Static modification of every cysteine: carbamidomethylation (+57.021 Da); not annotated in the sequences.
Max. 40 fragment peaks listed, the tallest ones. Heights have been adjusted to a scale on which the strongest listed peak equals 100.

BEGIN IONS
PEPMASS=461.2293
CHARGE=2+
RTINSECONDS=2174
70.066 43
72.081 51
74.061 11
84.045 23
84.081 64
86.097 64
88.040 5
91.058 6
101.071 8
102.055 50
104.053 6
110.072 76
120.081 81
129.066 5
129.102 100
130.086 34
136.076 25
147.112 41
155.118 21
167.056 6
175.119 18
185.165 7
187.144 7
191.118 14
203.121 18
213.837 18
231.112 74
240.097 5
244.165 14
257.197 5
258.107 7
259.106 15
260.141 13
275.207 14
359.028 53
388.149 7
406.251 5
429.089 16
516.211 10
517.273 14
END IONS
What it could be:
- (pyro)-QFEQMKK, 0.98
Mass error: +1.6 ppm; Share of listed intensity explained: 52%; Species: Dreissena polymorpha; Measured neutral mass: 920.444 Da
Fragment matches:
mz,ion
84.045,a1
84.081,imm K-NH3
101.071,imm Q
102.055,imm E
104.053,imm M
120.081,imm F
129.102,y1-H2O
130.086,y1-NH3
147.112,y1
231.112,a2
257.197,y2-H2O
259.106,b2
275.207,y2
388.149,b3
406.251,y3
516.211,b4
517.273,y4-NH3

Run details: The sample comes from Dreissena polymorpha. Cleaved with trypsin. Instrument of acquisition: Q Exactive HF.